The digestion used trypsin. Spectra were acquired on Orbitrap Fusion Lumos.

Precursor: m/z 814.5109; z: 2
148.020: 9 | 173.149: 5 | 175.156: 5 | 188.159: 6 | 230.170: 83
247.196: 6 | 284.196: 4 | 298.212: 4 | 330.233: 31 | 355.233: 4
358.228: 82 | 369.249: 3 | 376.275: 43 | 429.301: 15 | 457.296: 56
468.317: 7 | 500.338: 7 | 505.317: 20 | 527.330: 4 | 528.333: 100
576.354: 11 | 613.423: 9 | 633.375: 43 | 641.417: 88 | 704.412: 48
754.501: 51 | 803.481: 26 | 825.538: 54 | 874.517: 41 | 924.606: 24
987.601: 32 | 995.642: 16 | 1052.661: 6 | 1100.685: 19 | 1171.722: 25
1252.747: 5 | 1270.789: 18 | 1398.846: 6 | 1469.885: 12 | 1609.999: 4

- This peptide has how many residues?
  It contains 12 residues.

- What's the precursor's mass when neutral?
  Neutral mass: 1627.007 Da; formula: (m/z − 1.00728) × 2.

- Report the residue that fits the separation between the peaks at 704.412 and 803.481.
  Difference 99.069, in line with valine (V) (residue mass 99.068).

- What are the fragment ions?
  376.275: y1; 505.317: y2; 576.354: y3; 633.375: y4; 704.412: y5; 803.481: y6; 874.517: y7; 987.601: y8; 1100.685: y9; 1171.722: y10; 1270.789: y11; 358.228: b1; 457.296: b2; 528.333: b3; 641.417: b4; 754.501: b5; 825.538: b6; 924.606: b7; 995.642: b8; 1052.661: b9; 1252.747: b11; 330.233: a1; 429.301: a2; 500.338: a3; 613.423: a4; 284.196: internal VAI; 298.212: internal AIL; 355.233: internal LAVA; 369.249: internal AILA; 230.170: whole tag

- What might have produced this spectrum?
  (+229.16)-QVAILAVAGAEK(+229.16), confident